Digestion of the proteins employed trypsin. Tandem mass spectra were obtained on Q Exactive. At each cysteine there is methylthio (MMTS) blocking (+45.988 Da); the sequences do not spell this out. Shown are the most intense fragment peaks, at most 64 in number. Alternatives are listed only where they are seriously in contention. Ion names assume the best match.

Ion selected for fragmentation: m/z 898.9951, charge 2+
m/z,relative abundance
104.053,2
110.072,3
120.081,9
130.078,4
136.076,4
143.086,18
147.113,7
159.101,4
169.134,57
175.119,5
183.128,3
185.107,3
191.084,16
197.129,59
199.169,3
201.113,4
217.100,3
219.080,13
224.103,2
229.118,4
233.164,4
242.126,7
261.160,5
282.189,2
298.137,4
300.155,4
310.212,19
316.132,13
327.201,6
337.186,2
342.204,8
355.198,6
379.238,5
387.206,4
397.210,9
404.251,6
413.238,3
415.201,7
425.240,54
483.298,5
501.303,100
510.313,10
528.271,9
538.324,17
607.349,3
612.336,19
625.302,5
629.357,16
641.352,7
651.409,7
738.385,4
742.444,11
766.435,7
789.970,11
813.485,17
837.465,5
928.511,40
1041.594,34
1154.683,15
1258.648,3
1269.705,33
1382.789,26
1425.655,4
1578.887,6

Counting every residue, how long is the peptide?
It has 17 residues.

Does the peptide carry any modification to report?
No reportable modification.

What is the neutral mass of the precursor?
(m/z − 1.00728) × 2 = 1795.976 Da.

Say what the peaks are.
147.113 (y1), 404.251 (y4), 501.303 (y5), 629.357 (y6), 742.444 (y7), 813.485 (y8), 928.511 (y9), 1041.594 (y10), 1154.683 (y11), 1269.705 (y12), 1382.789 (y13), 219.080 (b2), 316.132 (b3), 415.201 (b4), 483.298 (y5-H2O), 612.336 (y6-NH3), 625.302 (b6-H2O), 738.385 (b7-H2O), 191.084 (a2), 387.206 (a4), 169.134 (int PV-CO), 197.129 (int PV), 229.118 (int LD), 300.155 (int IDA), 310.212 (int PVL), 342.204 (int LDL), 355.198 (int PGSI), 413.238 (int LIDA), 425.240 (int PVLD), 538.324 (int PVLDL), 651.409 (int PVLDLI), 104.053 (imm M)

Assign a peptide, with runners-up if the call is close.
SMPVLDLIDAIQPGSIK
Probability correct: 99%
Other possibilities: nothing close

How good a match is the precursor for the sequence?
Compared with the calculated m/z (898.9950), the error amounts to +0.2 ppm.

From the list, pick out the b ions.
b2, b3 and b4.